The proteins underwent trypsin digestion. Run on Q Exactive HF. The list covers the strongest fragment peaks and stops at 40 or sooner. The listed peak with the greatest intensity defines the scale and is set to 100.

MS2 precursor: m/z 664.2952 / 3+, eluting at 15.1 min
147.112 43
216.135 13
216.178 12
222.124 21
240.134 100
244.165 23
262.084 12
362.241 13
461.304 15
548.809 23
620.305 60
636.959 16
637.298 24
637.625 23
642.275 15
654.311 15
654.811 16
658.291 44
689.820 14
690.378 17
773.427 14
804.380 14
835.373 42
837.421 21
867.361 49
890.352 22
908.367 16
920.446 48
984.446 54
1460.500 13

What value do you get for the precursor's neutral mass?
1989.864 Da [(m/z − 1.00728) × 3].

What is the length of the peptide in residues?
A total of 16 residues.

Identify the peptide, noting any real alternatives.
1. EKYEDNEVM(+15.99)M(+15.99)NDVSKK (confident)

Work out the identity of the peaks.
147.112 -> y1, 362.241 -> y3, 461.304 -> y4, 690.378 -> y6, 837.421 -> y7, 984.446 -> y8, 867.361 -> y14(2+), 908.367 -> b7, 920.446 -> y8-CH4SO, 654.811 -> y11-H2O(2+), 835.373 -> y14-CH4SO(2+), 240.134 -> b2-H2O, 890.352 -> b7-H2O, 658.291 -> precursor-H2O(3+), 216.135 -> internal SK, 262.084 -> internal M(+15.99)N